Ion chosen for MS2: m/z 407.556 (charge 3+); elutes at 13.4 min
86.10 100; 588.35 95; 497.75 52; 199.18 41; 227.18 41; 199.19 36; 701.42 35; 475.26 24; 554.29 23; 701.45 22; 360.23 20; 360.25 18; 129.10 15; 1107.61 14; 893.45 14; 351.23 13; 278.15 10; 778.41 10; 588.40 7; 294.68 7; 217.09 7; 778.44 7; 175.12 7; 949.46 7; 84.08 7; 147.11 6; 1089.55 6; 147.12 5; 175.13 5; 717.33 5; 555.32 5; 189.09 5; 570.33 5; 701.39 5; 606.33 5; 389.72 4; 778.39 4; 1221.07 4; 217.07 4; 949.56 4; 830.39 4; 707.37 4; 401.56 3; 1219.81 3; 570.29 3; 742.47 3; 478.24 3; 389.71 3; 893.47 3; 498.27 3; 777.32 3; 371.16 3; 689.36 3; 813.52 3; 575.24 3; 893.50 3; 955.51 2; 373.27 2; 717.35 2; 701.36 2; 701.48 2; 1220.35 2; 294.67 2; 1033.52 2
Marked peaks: y2 (278.15); y4 (478.24); y5 (606.33); y6 (707.37); y7 (778.41); y7(2+) (389.71); y8 (893.45); y9(2+) (497.75); y10(2+) (554.29); b2 (227.18); y1-H2O (129.10); y5-H2O(2+) (294.67); y6-H2O (689.36); y10-H2O (1089.55); a2 (199.18); prec-H2O(3+) (401.56); immonium L/I (86.10)
Best hit: IITDATKAEMK (secure)
Modifications: none
Chemical formula: C52H93N13O18S
Monoisotopic mass: 1219.6482 Da
Share of listed intensity explained: 43%
Bonds covered: 8 of 10
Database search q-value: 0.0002
Protein's organism: Streptomyces globisporus
Residues the ladder does not order: A8-E9, M10-K11

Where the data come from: Sample: Streptomyces globisporus. Recorded for this sample: material: mycelium; setting: rhizosphere isolate of wild medicinal plants; medium: ISP-4 broth; time: 3 days growth; extract: intracellular proteins, tryptic digest. Enzymatic digestion was performed using trypsin. For these measurements the instrument was TripleTOF 5600.